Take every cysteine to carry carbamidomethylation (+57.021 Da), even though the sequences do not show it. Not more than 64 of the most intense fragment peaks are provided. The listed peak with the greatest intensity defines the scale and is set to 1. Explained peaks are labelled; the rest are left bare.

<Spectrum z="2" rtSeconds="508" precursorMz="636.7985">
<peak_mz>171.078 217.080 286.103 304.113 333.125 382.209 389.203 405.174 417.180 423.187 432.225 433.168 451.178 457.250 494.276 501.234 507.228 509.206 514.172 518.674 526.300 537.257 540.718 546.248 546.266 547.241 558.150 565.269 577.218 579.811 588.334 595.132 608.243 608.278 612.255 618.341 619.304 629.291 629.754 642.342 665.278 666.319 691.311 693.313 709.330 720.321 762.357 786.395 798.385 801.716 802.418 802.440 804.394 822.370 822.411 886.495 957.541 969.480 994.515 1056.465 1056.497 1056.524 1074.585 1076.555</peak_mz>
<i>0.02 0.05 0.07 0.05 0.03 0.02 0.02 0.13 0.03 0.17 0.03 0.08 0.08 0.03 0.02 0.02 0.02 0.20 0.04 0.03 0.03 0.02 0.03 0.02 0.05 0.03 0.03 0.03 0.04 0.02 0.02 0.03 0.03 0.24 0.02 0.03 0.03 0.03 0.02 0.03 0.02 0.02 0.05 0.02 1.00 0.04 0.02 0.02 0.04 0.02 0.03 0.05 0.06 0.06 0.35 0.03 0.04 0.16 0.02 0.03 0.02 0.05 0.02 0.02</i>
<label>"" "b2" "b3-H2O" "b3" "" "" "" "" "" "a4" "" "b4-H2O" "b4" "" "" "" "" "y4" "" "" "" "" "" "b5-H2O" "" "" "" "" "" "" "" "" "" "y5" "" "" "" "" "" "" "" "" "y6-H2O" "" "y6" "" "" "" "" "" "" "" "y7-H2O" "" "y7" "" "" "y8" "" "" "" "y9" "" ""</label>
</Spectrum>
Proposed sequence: TDSFITVSSCR, 99%
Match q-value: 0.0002
Protein's organism: Mus musculus
Measured neutral mass: 1271.582 Da

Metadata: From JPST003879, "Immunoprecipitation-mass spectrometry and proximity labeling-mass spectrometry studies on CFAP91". The sample is from Mus musculus. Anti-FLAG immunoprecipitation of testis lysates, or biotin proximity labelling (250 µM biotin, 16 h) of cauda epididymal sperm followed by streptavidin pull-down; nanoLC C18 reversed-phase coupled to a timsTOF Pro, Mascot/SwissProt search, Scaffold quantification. Recorded for this sample: method: nanoLC-MS/MS, timsTOF Pro. The sample was digested using trypsin.